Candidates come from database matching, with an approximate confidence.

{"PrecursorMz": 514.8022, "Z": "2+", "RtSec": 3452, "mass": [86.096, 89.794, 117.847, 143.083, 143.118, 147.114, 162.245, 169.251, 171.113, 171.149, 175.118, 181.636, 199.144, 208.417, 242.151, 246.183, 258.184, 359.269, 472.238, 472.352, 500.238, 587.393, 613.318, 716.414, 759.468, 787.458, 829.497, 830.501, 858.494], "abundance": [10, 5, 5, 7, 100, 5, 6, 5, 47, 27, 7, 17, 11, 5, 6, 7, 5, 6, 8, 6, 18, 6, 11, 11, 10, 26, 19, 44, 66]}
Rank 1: AVAAEDLIVK
Certainty: near certain
Other possibilities: none close
Modifications: none | Formula: C46H81N11O15 | Monoisotopic mass: 1027.5914 Da | Precursor mass error: -1.5 ppm | Bonds covered: 7 of 9 | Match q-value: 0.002 | Source protein: Thiamine thiazole synthase, chloroplastic (THI1, Q38814) | Residues: 184-193 | Protein's organism: Arabidopsis thaliana | Precursor neutral mass: 1027.590 Da | Residues whose order the peaks leave open: A1-V2, E5-D6
Identified fragments:
imm. L/I: 86.096
AA internal: 143.083
a2+: 143.118
y1+: 147.114
b2+: 171.113
b3+: 242.151
y2+: 246.183
y3+: 359.269
y4+: 472.352
y6+: 716.414
y7+: 787.458
y8+: 858.494

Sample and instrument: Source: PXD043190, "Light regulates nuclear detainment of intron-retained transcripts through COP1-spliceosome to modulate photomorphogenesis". Organism: Arabidopsis thaliana. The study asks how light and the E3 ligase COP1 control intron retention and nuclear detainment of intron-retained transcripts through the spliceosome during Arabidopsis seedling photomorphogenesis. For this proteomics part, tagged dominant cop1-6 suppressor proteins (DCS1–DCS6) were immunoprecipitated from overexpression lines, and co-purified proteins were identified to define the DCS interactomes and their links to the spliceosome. Sample details: genotype: DCS3 overexpression (HA tag); treatment: immunoprecipitation bait DCS3 (HA tag). Proteolytic enzyme: trypsin. Note that the data were acquired on Orbitrap Fusion with HCD fragmentation.